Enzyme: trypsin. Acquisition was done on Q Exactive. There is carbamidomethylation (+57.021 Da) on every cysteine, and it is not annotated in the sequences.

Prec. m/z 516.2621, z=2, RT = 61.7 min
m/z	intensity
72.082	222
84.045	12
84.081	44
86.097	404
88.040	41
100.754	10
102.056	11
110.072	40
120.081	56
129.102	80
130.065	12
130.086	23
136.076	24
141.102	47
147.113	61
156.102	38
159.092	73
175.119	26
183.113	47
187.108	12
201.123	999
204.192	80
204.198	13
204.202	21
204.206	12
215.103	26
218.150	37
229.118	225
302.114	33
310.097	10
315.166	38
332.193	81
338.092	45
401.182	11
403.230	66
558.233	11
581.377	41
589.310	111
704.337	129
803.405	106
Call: DIVDWANAK (99%)
PTMs: none
Formula: C46H70N12O15
Theoretical neutral mass: 1030.5084 Da
Precursor error: +1.2 ppm
Explained intensity: 84%
Cleavages seen: 7 of 8
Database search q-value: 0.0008
Neutral mass: 1030.510 Da
Order not fixed by the main ion series: D1-I2
Identified fragments:
m/z 72.082: V immonium
m/z 84.081: K-NH3 immonium
m/z 86.097: L/I immonium
m/z 88.040: a1
m/z 129.102: y1-H2O
m/z 130.086: y1-NH3
m/z 147.113: y1
m/z 159.092: W immonium
m/z 187.108: VD-CO internal
m/z 201.123: a2
m/z 215.103: VD internal
m/z 218.150: y2
m/z 229.118: b2
m/z 302.114: DW internal
m/z 315.166: y3-NH3
m/z 332.193: y3
m/z 401.182: VDW internal
m/z 403.230: y4
m/z 589.310: y5
m/z 704.337: y6
m/z 803.405: y7